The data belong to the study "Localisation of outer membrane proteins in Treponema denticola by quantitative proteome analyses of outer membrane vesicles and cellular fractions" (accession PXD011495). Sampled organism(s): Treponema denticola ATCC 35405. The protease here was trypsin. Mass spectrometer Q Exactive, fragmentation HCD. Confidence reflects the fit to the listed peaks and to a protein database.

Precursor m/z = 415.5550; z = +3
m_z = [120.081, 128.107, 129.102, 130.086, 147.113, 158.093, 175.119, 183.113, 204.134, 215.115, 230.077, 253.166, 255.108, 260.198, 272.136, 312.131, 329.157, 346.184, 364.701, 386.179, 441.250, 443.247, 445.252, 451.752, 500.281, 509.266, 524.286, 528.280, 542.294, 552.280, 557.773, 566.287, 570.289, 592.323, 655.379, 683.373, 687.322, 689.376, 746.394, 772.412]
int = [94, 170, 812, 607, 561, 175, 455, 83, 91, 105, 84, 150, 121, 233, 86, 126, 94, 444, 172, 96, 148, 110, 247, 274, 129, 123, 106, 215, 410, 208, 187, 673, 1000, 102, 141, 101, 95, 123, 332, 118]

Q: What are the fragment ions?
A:
175.119	y1+
346.184	y3+
445.252	y4+
592.323	y5+
689.376	y6+
746.394	y7+
451.752	y8++
509.266	y9++
566.287	y10++
158.093	y1-NH3+
272.136	y2-NH3+
329.157	y3-NH3+
557.773	y10-NH3++
386.179	int NDR
120.081	Imm-F

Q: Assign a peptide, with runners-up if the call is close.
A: INDRGPFVGNR [99%]

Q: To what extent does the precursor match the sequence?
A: With a calculated m/z of 415.5547, the error comes to +0.8 ppm.

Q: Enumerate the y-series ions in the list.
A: y1, y3, y4, y5, y6, y7, y8, y9 and y10.